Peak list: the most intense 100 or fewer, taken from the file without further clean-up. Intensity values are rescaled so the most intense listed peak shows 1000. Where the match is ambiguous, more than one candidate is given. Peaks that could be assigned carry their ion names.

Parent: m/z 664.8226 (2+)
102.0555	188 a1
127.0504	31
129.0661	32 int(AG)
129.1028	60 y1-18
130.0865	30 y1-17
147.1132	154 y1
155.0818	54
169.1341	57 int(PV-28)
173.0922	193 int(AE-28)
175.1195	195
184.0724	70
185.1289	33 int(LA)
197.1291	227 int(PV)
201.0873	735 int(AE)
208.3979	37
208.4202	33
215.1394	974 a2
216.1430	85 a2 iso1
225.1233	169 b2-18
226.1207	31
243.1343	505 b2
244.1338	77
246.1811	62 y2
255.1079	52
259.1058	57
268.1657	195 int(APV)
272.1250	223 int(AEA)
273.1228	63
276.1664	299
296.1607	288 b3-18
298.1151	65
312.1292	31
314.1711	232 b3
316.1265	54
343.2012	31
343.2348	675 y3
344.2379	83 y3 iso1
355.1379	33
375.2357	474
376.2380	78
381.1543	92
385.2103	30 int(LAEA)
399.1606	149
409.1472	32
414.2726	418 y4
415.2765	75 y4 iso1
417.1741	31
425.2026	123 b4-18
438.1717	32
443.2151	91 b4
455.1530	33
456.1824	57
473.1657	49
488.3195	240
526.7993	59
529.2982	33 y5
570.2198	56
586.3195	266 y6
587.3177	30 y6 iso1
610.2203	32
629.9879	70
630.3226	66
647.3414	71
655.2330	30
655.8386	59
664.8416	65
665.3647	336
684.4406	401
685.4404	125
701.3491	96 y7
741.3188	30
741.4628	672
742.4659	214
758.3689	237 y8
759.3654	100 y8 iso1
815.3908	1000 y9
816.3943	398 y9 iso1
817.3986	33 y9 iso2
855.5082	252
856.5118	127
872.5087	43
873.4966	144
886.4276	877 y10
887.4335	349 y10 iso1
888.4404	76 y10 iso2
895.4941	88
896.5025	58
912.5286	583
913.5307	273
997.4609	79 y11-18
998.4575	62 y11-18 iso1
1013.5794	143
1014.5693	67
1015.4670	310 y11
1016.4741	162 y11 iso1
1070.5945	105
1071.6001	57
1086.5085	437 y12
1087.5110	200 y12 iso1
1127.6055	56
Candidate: ELAEAGGDGDAPVK
Reliability: high
Next best: -
Modifications: none
Mass error: +3.8 ppm
Intensity explained: 61%
Bonds covered: 12 of 13

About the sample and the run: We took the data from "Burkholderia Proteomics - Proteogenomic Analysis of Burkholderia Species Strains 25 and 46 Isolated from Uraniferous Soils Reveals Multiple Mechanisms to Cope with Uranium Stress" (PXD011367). Species sampled: Burkholderia sp. H5.7(2011). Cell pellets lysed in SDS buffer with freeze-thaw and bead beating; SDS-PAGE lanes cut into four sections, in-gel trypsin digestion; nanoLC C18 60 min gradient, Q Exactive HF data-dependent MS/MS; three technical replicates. Experimental condition: strain: SRS-46; genome: SAMN08567954; material: cells; treatment: untreated (no uranium); dose: 0 µM uranium; time: 1 day; medium: 4 M medium with 0.04% yeast extract. Protease used: trypsin.